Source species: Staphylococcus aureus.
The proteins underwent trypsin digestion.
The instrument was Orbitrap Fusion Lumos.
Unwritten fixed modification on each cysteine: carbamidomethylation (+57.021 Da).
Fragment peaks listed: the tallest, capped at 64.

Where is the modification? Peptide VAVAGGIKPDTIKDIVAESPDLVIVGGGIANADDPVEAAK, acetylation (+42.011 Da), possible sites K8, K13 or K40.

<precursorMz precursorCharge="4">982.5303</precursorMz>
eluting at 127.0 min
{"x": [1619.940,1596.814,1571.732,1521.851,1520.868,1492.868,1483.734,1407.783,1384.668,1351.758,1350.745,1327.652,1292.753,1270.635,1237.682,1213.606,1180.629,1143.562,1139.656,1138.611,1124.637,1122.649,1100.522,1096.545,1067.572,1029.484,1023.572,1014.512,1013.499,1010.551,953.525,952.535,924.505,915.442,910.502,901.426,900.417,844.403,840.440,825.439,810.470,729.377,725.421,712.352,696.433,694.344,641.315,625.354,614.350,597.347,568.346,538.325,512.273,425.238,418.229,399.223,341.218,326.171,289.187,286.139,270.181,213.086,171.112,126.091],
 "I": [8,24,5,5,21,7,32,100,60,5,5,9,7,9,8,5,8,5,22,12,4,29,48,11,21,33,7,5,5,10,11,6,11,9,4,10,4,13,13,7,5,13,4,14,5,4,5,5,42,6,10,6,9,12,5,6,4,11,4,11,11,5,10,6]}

The modification is on K13: VAVAGGIKPDTIK[Acetyl]DIVAESPDLVIVGGGIANADDPVEAAK. Fits K13, not K8: b8 at 696.433 and b12 at 1122.649. Compatible with y11 at 1100.522, y15 at 1384.668 and b14 at 1407.783: K13. Not compatible: K40.

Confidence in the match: strong
Assignments:
126.091 K(ac)-NH3 immonium
171.112 b2
213.086 int(PD)
270.181 b3
286.139 int(K[Acetyl]D)
289.187 y3
326.171 int(PDL)
341.218 b4
399.223 int(IK[Acetyl]D)
418.229 y4
425.238 int(PDLV)
538.325 int(PDLVI)
568.346 b7
614.350 y6
696.433 b8
712.352 y7-NH3
729.377 y7
810.470 b16^2
844.403 y8
910.502 b18^2
915.442 y9
1029.484 y10
1100.522 y11
1122.649 b12
1213.606 y12
1270.635 y13
1292.753 b13
1327.652 y14
1384.668 y15
1407.783 b14
1483.734 y16
1492.868 a15
1520.868 b15
1596.814 y17
1619.940 b16